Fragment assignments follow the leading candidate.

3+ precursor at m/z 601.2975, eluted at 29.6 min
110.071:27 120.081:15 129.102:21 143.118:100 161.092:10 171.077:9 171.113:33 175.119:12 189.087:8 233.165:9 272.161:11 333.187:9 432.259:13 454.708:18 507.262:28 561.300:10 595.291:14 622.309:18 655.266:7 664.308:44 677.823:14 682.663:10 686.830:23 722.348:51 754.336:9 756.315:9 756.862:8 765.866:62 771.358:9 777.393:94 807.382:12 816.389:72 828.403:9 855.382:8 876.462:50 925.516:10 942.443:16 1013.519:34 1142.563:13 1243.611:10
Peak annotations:
- 143.118: a2
- 777.393: y7
- 816.389: y15++
- 765.866: y14++
- 722.348: y13++
- 876.462: y8
- 664.308: y6
- 1013.519: y9
- 171.113: b2
- 507.262: y9++
- 110.071: Imm-H
- 686.830: y12++
- 454.708: b9-H2O++
- 622.309: y11++
- 595.291: prec-H2O+++
- 677.823: y12-H2O++
- 432.259: y4
- 1142.563: y10
- 807.382: y15-H2O++
- 175.119: y1
- 272.161: b3
- 561.300: y5
- 1243.611: y11
- 161.092: int. TS-CO
- 771.358: b8-H2O
- 171.077: int. TS-H2O
- 333.187: y3
- 189.087: int. TS
- 756.862: y14-H2O++
Suggested sequence: GLTSAETEHVLCEVSAR, confident, 99%
Mass error: +1.7 ppm | Explained intensity: 87% | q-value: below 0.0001 | Species: Akkermansia muciniphila

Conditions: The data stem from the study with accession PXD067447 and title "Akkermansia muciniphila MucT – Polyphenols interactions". The sample was prepared from Akkermansia muciniphila ATCC BAA-835. Experimental condition: strain: MucT (ATCC BAA-835); material: cells; medium: basal medium; treatment: vehicle control; time: 12 h. For digestion, trypsin was used. Spectra were acquired by HCD fragmentation; the instrument was Orbitrap Exploris 480.